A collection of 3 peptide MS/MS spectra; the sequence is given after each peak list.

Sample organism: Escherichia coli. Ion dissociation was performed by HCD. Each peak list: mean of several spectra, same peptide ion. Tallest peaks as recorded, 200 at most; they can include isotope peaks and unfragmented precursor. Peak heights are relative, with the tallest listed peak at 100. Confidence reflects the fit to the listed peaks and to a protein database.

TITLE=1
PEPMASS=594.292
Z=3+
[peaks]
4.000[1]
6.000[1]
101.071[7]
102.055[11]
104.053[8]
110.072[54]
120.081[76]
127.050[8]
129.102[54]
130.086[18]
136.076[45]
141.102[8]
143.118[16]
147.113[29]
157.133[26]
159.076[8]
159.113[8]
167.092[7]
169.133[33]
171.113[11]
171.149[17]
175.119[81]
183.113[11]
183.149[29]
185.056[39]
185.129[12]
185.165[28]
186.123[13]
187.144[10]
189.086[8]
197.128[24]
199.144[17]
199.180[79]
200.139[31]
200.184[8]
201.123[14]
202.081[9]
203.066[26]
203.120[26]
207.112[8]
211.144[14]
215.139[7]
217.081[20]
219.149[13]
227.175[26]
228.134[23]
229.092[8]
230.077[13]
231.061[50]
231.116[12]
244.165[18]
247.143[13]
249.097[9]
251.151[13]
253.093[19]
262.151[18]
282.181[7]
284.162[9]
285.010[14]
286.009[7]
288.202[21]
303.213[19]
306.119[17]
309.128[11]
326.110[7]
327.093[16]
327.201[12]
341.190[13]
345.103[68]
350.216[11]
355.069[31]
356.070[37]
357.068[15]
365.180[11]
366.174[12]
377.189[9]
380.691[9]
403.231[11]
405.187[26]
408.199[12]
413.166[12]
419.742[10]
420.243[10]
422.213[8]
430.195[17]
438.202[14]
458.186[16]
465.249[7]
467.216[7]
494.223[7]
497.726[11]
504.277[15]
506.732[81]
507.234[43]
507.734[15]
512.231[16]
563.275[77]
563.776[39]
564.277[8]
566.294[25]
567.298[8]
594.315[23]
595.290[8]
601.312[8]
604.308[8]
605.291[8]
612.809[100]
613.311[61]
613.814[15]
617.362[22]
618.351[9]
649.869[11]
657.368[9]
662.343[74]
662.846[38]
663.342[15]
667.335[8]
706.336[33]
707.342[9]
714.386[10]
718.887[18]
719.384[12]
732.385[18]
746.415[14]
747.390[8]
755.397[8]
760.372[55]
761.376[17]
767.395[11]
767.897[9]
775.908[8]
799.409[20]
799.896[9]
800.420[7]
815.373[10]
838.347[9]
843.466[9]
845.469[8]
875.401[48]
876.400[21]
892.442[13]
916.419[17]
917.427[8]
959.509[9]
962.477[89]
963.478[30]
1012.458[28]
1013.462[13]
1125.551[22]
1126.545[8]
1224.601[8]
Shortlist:
  DDNLVVLHDH[+57.0215]YLDR | 99%
Elemental formula: C77H117N23O26
Calculated monoisotopic mass: 1779.8540 Da
Protein match: Glycerophosphodiester phosphodiesterase, periplasmic (glpQ, P09394)
Position in protein: 71-84
Protein's organism: Escherichia coli
Ion assignments:
imm H	110.07
imm Y	136.08
y1	175.12
a2	203.07
b2	231.06
b3-H2O	327.09
internal NLV	327.20
b3	345.10
internal VLH	350.22
internal LHD	366.17
y5^2	380.69
y3	403.23
a4	430.20
y6^2	438.20
b4	458.19
internal VLHD	465.25
y7-H2O^2	497.73
y7^2	506.73
y7^2 isotope	507.23
y7^2 2nd isotope	507.73
y8^2	563.28
y8^2 isotope	563.78
y8^2 2nd isotope	564.28
y4	566.29
y4 isotope	567.30
y9^2	612.81
y9^2 isotope	613.31
y9^2 2nd isotope	613.81
y10^2	662.34
y10^2 isotope	662.85
y10^2 2nd isotope	663.34
y11^2	718.89
y11^2 isotope	719.38
y5	760.37
y5 isotope	761.38
y12-NH3^2	767.40
y12-NH3^2 isotope	767.90
y12^2	775.91
y6	875.40
y6 isotope	876.40
y7	1012.46
y7 isotope	1013.46
y8	1125.55
y8 isotope	1126.55
y9	1224.60

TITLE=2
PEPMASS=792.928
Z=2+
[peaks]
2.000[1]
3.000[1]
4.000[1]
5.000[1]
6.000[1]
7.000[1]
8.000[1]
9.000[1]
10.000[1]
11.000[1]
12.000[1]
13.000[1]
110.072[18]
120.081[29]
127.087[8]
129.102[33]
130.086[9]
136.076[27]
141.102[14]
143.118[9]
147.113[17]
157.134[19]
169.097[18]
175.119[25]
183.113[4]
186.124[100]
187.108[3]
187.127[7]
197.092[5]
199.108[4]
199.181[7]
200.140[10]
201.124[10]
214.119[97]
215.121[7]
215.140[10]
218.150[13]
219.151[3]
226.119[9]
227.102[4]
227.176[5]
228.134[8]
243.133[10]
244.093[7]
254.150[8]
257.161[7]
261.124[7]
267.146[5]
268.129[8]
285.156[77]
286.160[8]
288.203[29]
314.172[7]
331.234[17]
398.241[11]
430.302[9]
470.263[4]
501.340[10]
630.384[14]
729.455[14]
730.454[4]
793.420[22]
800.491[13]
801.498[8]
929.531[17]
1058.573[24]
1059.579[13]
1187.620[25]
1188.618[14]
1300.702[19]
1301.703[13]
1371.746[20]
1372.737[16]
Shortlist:
  NVALEEQ[+0.9840]AVEAVLAK | 99%
Elemental formula: C69H117N17O25
Calculated monoisotopic mass: 1583.8407 Da
Protein match: Trigger factor (tig, P0A850)
Position in protein: 400-414
Protein's organism: Escherichia coli
Ion assignments:
y1-H2O	129.10
y1-NH3	130.09
y1	147.11
a2	186.12
a2 isotope	187.13
b2-NH3	197.09
y2-H2O	200.14
y2-NH3	201.12
b2	214.12
b2 isotope	215.12
internal LE-CO	215.14
y2	218.15
y2 isotope	219.15
internal LE	243.13
a3	257.16
b3-H2O	267.15
b3-NH3	268.13
b3	285.16
b3 isotope	286.16
internal ALE	314.17
y3	331.23
b4	398.24
y4	430.30
y5	501.34
y6	630.38
y7	729.46
y7 isotope	730.45
y8	800.49
y8 isotope	801.50
y9	929.53
y10	1058.57
y10 isotope	1059.58
y11	1187.62
y11 isotope	1188.62
y12	1300.70
y12 isotope	1301.70
y13	1371.75
y13 isotope	1372.74

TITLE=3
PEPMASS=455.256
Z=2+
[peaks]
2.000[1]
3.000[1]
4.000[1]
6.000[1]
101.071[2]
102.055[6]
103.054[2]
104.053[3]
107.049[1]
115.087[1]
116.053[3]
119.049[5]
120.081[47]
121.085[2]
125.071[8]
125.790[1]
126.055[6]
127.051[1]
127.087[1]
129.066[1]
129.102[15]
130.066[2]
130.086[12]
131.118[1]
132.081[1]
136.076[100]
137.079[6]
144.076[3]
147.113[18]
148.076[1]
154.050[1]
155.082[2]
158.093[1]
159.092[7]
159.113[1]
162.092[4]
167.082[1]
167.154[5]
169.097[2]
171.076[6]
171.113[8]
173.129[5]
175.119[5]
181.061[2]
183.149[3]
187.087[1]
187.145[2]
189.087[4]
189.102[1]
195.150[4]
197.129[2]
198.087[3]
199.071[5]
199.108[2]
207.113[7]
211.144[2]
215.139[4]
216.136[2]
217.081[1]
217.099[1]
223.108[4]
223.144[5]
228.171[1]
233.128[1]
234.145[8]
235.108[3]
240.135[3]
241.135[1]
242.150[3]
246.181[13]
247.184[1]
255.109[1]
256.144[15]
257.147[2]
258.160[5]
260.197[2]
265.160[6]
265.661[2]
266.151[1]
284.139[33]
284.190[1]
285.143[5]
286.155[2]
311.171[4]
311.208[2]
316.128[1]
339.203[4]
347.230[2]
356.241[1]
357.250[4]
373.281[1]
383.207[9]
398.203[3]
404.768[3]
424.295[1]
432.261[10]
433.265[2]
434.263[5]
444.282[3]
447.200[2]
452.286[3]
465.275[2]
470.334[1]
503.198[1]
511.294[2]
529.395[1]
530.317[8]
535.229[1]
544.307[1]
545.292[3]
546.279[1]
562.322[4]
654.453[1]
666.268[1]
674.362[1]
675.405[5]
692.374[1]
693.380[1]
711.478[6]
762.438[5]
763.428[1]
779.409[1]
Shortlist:
  FSIQSISK | 99%
Elemental formula: C41H68N10O13
Calculated monoisotopic mass: 908.4967 Da
Protein match: Glutaminase 2 (glsA2, P0A6W0)
Position in protein: 62-69
Protein's organism: Escherichia coli
Ion assignments:
imm Q	101.07
imm F	120.08
imm F isotope	121.09
y1-H2O	129.10
y1-NH3	130.09
y1	147.11
a2	207.11
y2-H2O	216.14
b2-H2O	217.10
y2	234.15
b2	235.11
y3	347.23
y4	434.26
y5-H2O	544.31
y5	562.32
y6	675.41
y7	762.44
y7 isotope	763.43